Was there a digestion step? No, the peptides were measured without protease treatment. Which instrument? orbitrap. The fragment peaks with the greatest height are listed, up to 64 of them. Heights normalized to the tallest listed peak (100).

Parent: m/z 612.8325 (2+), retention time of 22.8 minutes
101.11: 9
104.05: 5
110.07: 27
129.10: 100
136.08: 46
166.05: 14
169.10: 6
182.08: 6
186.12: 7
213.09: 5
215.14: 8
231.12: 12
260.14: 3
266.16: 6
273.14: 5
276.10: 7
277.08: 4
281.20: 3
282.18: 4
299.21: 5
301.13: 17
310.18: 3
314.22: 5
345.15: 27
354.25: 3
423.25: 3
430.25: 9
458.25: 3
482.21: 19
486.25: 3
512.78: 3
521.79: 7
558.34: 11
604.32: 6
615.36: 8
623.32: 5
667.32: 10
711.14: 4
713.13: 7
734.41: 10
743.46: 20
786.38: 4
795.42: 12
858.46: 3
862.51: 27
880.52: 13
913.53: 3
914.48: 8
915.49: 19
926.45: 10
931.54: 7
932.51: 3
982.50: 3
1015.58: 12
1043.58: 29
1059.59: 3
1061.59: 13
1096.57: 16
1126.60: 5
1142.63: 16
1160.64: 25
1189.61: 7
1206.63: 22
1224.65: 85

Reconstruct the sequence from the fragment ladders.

A neutral mass of 1223.650 Da follows from the precursor at m/z 612.8325 with charge 2+.

For the y series, read from the C-terminus and start from water plus a proton (19.018):
y1 182.08: +163.06 = Y
y2 345.15: +163.07 = Y
y3 482.21: +137.06 = H
y5 667.32: +185.11 = perhaps G + K (order unknown)
y6 795.42: +128.10 = K
y7 926.45: +131.03 = M
y9 1096.57: +170.12 = perhaps A + V, or G + L/I (order unknown)
Interval from the last y ion to the full peptide (MH+): 128.09 = K

The b series goes from the N-terminus, and its starting value is a proton (1.007):
b2 186.12: +185.11 = perhaps G + K (order unknown)
b3 299.21: +113.09 = L/I
b4 430.25: +131.04 = M
b5 558.34: +128.09 = K
b6 615.36: +57.02 = G
b7 743.46: +128.10 = K
b8 880.52: +137.06 = H
b9 1043.58: +163.06 = Y
Difference between MH+ less water and the last b ion: 163.07 = Y

Across the two ladders, b 186.12 to the complement of y 1096.57: 57.02 = G

The matching sequence is KGLMKGKHYY, which has a calculated mass of 1223.648 Da. Note that the steps do not separate L from I.

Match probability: 99%
Marked peaks:
parent+: 1224.65
immonium Y: 136.08
b9+: 1043.58
b8-H2O+: 862.51
immonium H: 110.07
y2+: 345.15
b7+: 743.46
y3+: 482.21
internal HY: 301.13
y9+: 1096.57
b8+: 880.52
y6+: 795.42
a9+: 1015.58
b5+: 558.34
y5+: 667.32
y7+: 926.45
a1+: 101.11
b4+: 430.25
b6+: 615.36
b2+: 186.12
y1+: 182.08
b2-NH3+: 169.10
internal KH: 266.16
parent-NH3++: 604.32
b3+: 299.21
immonium M: 104.05
internal KGK: 314.22
internal HY-CO: 273.14
b3-NH3+: 282.18
internal MK: 260.14
internal GKHY: 486.25
b3-H2O+: 281.20